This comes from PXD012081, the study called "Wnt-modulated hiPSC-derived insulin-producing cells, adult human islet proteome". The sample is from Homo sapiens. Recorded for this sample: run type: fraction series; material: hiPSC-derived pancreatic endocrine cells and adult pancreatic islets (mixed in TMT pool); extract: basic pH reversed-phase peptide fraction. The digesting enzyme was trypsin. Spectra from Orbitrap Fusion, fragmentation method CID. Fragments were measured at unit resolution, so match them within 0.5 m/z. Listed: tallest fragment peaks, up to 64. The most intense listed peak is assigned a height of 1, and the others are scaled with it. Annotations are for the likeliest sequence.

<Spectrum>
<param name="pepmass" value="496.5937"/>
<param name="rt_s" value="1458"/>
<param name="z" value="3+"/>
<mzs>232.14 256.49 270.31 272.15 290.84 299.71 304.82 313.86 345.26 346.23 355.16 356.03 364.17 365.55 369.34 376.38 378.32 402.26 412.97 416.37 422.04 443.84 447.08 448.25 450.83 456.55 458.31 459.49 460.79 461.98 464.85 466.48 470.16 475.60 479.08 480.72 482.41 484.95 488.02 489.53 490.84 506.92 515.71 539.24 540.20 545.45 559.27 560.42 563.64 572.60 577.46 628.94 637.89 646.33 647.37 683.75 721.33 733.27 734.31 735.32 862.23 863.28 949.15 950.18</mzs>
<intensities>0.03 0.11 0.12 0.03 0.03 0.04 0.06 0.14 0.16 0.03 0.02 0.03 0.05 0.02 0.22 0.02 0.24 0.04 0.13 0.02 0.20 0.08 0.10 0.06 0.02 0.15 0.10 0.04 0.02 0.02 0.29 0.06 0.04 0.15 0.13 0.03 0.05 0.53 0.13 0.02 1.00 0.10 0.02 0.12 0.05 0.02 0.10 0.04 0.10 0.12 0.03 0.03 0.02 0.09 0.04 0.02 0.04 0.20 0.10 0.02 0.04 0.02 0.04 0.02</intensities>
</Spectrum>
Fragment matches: 232.14 = y2, 458.31 = y4, 559.27 = y5, 646.33 = y6, 733.27 = y7, 475.60 = y9++, 402.26 = b2, 539.24 = b3, 270.31 = b3++, 313.86 = b4++, 378.32 = b5++, 422.04 = b6++, 515.71 = b8++, 628.94 = b10++, 506.92 = b8-H2O++, 345.26 = y3 or b1, 572.60 = y11++ or b9++, 490.84 = p-H2O+++, 459.49 = y4 iso1, 540.20 = b3 iso1, 560.42 = y5 iso1, 647.37 = y6 iso1, 734.31 = y7 iso1
Leading candidate: [+229.1629]-DGHSESSTLIGR - 0.99
Theoretical neutral mass: 1486.7579 Da
Taxon: Homo sapiens
Order not fixed by the main ion series: D1-G2, G11-R12